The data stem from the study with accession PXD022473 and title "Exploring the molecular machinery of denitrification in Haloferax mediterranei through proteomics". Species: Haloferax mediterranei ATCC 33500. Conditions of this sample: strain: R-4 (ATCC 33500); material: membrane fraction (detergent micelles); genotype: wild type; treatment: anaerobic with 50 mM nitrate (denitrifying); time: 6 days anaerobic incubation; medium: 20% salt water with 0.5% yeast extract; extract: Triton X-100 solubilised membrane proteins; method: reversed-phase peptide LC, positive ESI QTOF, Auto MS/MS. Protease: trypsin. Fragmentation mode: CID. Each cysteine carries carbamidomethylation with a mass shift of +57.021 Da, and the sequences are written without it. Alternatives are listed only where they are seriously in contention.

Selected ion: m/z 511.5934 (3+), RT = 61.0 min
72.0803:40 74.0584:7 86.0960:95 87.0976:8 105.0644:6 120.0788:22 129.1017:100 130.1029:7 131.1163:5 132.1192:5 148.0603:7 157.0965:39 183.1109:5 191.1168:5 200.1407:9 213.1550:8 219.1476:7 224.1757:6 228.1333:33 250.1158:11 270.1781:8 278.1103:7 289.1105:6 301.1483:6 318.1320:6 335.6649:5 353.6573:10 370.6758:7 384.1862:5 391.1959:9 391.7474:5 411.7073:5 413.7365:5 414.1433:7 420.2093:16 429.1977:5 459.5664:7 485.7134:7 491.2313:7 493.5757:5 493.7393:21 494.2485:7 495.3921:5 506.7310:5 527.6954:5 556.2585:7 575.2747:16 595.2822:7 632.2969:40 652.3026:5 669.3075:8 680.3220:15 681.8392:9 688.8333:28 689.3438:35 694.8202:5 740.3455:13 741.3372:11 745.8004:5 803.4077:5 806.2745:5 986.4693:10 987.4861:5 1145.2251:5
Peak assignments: 72.08 [immonium V], 86.10 [immonium L/I], 120.08 [immonium F], 129.10 [a2], 157.10 [b2], 200.14 [int LN-CO], 228.13 [int LN], 270.18 [b3], 370.68 [y6^2], 391.20 [int LNY], 420.21 [y7^2], 493.74 [y8^2], 575.27 [y9^2], 632.30 [y10^2], 669.31 [y5], 680.32 [y11-NH3^2], 688.83 [y11^2], 740.35 [y6], 986.47 [y8]
Candidate: GVLNYFVANHENR
Confidence in the match: secure, 99%
Alternative assignments: n/a
Formula: C68H101N21O20
Precursor error: +3.4 ppm
Explained intensity: 63%
Protein's organism: Haloferax mediterranei
Order not fixed by the main ion series: G1-V2, N9-R13